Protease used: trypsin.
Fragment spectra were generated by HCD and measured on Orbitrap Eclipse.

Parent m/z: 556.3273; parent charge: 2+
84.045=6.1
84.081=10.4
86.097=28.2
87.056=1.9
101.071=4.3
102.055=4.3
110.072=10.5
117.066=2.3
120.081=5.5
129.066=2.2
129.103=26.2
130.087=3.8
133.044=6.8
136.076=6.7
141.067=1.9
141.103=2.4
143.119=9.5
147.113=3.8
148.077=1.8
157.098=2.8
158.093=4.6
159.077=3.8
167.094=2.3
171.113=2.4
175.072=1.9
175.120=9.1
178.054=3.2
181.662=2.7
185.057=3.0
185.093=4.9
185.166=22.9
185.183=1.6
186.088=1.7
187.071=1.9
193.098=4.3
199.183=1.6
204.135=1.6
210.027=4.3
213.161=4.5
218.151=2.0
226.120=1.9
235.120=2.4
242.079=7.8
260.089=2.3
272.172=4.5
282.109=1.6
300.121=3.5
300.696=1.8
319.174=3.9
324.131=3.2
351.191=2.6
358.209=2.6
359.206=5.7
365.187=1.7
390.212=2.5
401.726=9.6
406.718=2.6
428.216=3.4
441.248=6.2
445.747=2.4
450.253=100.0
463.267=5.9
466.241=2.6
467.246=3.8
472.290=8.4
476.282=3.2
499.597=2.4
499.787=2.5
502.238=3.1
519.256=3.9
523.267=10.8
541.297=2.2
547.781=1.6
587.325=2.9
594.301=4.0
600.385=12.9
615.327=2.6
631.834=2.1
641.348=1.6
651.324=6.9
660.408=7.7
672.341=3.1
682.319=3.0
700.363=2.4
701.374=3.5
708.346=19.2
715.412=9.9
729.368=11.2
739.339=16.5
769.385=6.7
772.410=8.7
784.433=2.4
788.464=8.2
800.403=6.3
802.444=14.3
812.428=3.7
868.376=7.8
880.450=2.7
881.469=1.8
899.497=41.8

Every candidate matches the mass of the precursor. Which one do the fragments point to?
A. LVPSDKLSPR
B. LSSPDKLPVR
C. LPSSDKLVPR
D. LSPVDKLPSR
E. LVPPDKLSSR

A (LVPSDKLSPR).

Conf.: confident
Peak labels: 84.08 (immonium K-NH3), 86.10 (immonium L/I), 157.10 (internal PS-CO), 158.09 (y1-NH3), 175.12 (y1), 185.09 (internal PS), 185.17 (a2), 213.16 (b2), 272.17 (y2), 282.11 (internal PSD-H2O), 300.12 (internal PSD), 300.70 (y5++), 358.21 (y6++), 359.21 (y3), 401.73 (y7++), 428.22 (internal PSDK), 441.25 (y8-H2O++), 450.25 (y8++), 472.29 (y4), 499.79 (y9++), 541.30 (internal PSDKL), 600.39 (y5), 715.41 (y6), 784.43 (y7-H2O), 802.44 (y7), 899.50 (y8)